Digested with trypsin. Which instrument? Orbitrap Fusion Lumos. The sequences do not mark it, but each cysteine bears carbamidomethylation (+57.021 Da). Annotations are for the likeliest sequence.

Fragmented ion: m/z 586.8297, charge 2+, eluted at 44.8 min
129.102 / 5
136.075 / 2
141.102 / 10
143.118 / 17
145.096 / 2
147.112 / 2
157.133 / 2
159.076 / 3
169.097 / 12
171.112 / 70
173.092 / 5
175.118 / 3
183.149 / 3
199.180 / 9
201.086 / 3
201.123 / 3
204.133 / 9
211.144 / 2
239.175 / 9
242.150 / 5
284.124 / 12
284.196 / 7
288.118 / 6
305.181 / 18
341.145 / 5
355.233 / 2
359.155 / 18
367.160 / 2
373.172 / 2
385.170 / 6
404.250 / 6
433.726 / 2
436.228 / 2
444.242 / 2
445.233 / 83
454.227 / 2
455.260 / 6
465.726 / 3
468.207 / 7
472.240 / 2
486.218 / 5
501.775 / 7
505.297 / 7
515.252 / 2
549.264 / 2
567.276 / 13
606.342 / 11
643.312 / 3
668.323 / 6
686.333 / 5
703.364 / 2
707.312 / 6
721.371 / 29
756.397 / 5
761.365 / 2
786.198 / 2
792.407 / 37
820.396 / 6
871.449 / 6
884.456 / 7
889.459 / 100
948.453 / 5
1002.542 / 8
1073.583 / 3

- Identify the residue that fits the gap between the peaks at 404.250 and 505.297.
  For a gap of 101.047, the match is threonine (T), with residue mass 101.048.

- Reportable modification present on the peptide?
  No modification to report.

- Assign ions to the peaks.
  147.112 = y1 | 204.133 = y2 | 305.181 = y3 | 404.250 = y4 | 505.297 = y5 | 606.342 = y6 | 721.371 = y7 | 792.407 = y8 | 889.459 = y9 | 445.233 = y9^2 | 1002.542 = y10 | 501.775 = y10^2 | 1073.583 = y11 | 171.112 = b2 | 284.196 = b3 | 129.102 = y1-H2O | 703.364 = y7-H2O | 871.449 = y9-H2O | 436.228 = y9-H2O^2 | 143.118 = a2 | 141.102 = PA-CO internal | 159.076 = TG internal | 169.097 = PA internal | 183.149 = LP-CO internal | 201.123 = TV internal | 211.144 = LP internal | 284.124 = PAD internal | 288.118 = ADT internal | 385.170 = PADT internal | 486.218 = PADTT internal

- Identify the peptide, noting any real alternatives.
  VALPADTTVTGK
Match probability: 0.99
Alternative assignments: none close